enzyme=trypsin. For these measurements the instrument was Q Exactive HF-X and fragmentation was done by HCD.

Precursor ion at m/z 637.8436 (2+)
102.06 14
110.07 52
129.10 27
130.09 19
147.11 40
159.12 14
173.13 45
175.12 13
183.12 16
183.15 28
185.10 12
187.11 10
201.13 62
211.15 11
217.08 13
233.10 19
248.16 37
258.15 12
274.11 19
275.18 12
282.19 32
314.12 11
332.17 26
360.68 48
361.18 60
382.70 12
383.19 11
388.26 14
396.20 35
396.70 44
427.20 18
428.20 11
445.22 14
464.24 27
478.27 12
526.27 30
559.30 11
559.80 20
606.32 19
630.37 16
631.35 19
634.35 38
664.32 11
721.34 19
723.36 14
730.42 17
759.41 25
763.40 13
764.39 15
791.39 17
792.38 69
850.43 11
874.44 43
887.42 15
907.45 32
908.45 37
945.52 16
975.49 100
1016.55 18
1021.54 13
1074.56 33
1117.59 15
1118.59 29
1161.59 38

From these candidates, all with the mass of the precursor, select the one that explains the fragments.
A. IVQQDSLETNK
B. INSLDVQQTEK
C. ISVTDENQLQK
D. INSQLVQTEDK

Pick C, ISVTDENQLQK. How many b and y ions match? 2 for A, 2 for B, 11 for C and 2 for D.

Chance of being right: 0.99
Peak annotations: 147.11 [y1] | 275.18 [y2] | 388.26 [y3] | 630.37 [y5] | 759.41 [y6] | 874.44 [y7] | 975.49 [y8] | 1074.56 [y9] | 1161.59 [y10] | 201.13 [b2] | 887.42 [b8] | 129.10 [y1-H2O] | 130.09 [y1-NH3] | 258.15 [y2-NH3] | 183.12 [b2-H2O] | 282.19 [b3-H2O] | 173.13 [a2] | 102.06 [Imm-E]
Another precursor seems to contribute: EMASQVQQDIK (2+), giving 631.35 [y5] | 730.42 [y6] | 945.52 [y8] | 1016.55 [y9]